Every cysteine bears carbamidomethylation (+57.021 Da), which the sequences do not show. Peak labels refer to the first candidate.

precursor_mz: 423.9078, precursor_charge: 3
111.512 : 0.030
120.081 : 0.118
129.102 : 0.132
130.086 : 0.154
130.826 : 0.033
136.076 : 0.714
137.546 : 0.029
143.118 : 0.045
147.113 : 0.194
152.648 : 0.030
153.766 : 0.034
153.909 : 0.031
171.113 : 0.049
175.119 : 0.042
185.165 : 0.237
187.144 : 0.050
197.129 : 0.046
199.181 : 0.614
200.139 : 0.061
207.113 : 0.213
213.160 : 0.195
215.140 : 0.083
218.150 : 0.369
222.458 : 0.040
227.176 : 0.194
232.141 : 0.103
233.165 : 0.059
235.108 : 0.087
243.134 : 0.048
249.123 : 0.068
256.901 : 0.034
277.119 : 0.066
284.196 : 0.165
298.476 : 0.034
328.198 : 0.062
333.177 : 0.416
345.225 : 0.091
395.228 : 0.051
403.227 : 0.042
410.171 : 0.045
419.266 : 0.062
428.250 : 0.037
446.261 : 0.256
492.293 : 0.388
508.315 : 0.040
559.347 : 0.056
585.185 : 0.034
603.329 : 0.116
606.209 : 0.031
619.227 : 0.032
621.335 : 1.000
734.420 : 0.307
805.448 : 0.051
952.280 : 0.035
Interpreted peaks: 147.113 is y1; 218.150 is y2; 333.177 is y3; 446.261 is y4; 559.347 is y5; 213.160 is b2; 284.196 is b3; 129.102 is y1-H2O; 130.086 is y1-NH3; 200.139 is y2-H2O; 428.250 is y4-H2O; 805.448 is y7-H2O; 403.227 is y7-H2O++; 185.165 is a2; 136.076 is immonium Y
Shortlist: {"LVAYYTLIN(+0.98)AK": "99%"}
Calculated monoisotopic mass: 1268.7016 Da
Mass error: -0.1 ppm
Bonds covered: 7 of 10
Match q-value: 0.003

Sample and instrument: organism=Homo sapiens. Vesicles precipitated from 24 h conditioned medium (vesicle-depleted serum) with ExoQuick-TC, desalted, RIPA lysis, acetone precipitation, reduction/alkylation, trypsin digestion; C18 UHPLC, Q Exactive Plus, positive mode, data-dependent top 10 HCD, label-free MaxQuant quantification. The sample: strain: TC-71; material: extracellular vesicles from cell culture medium; health: Ewing sarcoma; medium: IMDM with 10% vesicle-depleted fetal bovine serum; time: 24 h conditioning; extract: RIPA lysate, tryptic digest. Cleaved with trypsin.